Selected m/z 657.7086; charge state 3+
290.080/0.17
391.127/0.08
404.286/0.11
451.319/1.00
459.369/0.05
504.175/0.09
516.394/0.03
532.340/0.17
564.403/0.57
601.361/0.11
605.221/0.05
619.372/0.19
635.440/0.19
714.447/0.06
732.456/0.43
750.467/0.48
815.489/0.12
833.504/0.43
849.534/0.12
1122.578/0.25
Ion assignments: 451.319: y1 +K[TMTpro], 564.403: y2 +L, 635.440: y3 +A, 750.467: y4 +D, 849.534: y5 +V, 404.286: b1 +[TMTpro]-V, 532.340: b2 +Q, 619.372: b3 +S, 732.456: b4 +L, 833.504: b5 +T, 1122.578: b7 +C[Carbamidomethyl]E, 601.361: b3-H2O, 714.447: b4-H2O, 815.489: b5-H2O, 290.080: C[Carbamidomethyl]E internal, 391.127: TC[Carbamidomethyl]E internal, 504.175: C[Carbamidomethyl]EVD internal
Ranking:
1. [TMTpro]-VQSLTC[Carbamidomethyl]EVDALK[TMTpro] | very strong, 99%
Molecular formula: C73[13C]14H149N17[15N]4O27S
Explained intensity: 97%
Cleavages seen: 10 of 11
Organism: Homo sapiens
Peptide ends: one end was not made by the enzyme
Residues the ladder does not order: C6-E7

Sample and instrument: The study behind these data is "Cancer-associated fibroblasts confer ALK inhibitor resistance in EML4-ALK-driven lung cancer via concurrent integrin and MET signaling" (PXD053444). Origin (species): Homo sapiens. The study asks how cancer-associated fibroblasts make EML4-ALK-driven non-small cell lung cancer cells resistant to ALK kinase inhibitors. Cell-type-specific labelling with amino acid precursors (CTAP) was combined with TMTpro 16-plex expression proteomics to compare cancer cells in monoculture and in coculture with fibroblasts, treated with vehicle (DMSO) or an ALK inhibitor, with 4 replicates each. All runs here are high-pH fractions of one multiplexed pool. Experimental condition: run type: fraction series; extract: whole proteome (no phospho-enrichment); tmt channels: vehicle (DMSO) or ALK inhibitor (AL1), monoculture or coculture with fibroblasts, 4 replicates each; fraction: 15. Protease used: trypsin. Source instrument: Q Exactive.